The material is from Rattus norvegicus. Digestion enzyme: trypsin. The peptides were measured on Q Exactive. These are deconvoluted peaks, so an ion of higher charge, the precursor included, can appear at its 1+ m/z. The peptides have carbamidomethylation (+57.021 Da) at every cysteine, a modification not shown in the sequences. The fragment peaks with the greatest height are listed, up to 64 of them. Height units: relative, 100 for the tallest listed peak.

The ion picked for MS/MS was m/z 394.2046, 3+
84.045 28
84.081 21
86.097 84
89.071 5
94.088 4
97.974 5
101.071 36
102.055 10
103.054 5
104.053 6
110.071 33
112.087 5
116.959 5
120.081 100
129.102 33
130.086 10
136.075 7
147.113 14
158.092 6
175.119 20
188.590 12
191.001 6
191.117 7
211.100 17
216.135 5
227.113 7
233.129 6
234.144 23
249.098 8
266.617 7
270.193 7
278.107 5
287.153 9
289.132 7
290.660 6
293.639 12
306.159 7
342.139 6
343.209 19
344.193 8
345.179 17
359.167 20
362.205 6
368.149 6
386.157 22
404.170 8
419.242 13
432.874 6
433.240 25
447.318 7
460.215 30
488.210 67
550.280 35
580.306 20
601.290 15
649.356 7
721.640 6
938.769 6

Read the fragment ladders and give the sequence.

Charge 3+ and m/z 394.2046 put the neutral mass of the precursor at 1179.592 Da.

Reading the y ions from the C-terminus, with water plus a proton (19.018) as the start:
y1 147.113: +128.095 = K
y2 234.144: +87.031 = S
y3 362.205: +128.061 = Q
y4 433.240: +71.035 = A
y5 580.306: +147.066 = F
The last y ion falls 600.29 short of MH+, which corresponds to a stretch of undetermined residues

The b-ion series, read from the N-terminus, with a start of 1.007 (one proton):
b(n) 359.167: +358.160 = a stretch of undetermined residues
b(n) 488.210: +129.043 = E
b(n) 601.290: +113.080 = L/I

Result: (358.160 Da)ELFAQSK, incomplete where a mass is shown. Each L may be isoleucine.

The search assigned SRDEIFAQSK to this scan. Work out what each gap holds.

Gap 358.160 -> SRD (358.160)
Whole peptide: calculated 1179.588 Da, measured 1179.592.

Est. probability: 0.99
Peak identities:
84.045	E-18 immonium
84.081	K-17 immonium
86.097	L/I immonium
101.071	Q immonium
102.055	E immonium
112.087	R-17 immonium
120.081	F immonium
129.102	y1-18
130.086	y1-17
147.113	y1
216.135	y2-18
227.113	b2-17
234.144	y2
290.660	y5^2
342.139	b3-17
344.193	y3-18
345.179	y3-17
359.167	b3
362.205	y3
433.240	y4
460.215	a4
488.210	b4
580.306	y5
601.290	b5